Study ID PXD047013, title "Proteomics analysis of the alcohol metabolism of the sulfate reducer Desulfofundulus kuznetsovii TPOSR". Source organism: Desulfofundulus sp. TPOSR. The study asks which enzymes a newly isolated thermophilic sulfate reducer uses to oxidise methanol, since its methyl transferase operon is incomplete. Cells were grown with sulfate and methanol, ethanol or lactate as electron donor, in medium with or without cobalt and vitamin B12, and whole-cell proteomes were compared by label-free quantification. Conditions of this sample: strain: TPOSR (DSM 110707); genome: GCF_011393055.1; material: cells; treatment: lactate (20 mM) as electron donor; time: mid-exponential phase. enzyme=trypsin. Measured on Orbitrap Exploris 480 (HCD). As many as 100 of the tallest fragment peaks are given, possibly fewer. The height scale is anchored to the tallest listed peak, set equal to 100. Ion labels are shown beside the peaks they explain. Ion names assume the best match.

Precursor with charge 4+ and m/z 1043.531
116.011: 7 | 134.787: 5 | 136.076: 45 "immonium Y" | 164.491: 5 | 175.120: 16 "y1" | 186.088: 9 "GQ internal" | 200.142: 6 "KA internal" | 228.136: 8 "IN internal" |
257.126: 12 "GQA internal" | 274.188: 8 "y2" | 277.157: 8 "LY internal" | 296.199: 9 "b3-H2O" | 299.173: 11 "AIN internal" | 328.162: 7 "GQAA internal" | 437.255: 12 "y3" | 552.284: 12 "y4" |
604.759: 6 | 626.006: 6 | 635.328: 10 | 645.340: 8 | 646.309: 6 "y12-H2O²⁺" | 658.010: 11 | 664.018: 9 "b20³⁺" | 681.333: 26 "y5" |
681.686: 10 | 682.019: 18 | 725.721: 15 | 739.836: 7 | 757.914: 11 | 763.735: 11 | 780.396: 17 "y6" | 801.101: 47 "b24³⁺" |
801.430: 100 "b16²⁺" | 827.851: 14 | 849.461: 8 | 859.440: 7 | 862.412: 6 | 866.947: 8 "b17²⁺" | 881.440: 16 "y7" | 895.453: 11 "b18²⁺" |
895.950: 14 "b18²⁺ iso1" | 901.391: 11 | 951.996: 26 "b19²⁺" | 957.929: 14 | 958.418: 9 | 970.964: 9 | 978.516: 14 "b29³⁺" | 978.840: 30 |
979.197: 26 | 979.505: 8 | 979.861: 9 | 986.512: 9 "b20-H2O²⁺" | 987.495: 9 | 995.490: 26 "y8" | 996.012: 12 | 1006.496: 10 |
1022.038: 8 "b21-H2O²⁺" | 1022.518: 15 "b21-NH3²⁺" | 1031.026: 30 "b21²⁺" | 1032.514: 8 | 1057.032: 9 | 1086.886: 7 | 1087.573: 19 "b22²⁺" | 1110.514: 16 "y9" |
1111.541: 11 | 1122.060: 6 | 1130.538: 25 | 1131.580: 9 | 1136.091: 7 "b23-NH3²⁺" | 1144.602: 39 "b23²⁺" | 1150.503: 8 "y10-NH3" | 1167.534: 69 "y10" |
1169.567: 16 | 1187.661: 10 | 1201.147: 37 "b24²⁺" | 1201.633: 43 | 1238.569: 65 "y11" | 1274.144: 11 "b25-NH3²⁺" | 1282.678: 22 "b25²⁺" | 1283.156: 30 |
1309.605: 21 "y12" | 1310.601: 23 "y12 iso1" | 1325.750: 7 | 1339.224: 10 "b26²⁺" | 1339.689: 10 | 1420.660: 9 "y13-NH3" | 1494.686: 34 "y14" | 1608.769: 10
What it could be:
1. VTLVDKAAM[Oxidation]DRSGAVAMGLSAINLYIGQAAGDNTVEDYVR, probability 0.80
2. VTLVDKAAMDRSGAVAM[Oxidation]GLSAINLYIGQAAGDNTVEDYVR, probability 0.20
Localization is not certain.
Precursor neutral mass: 4170.095 Da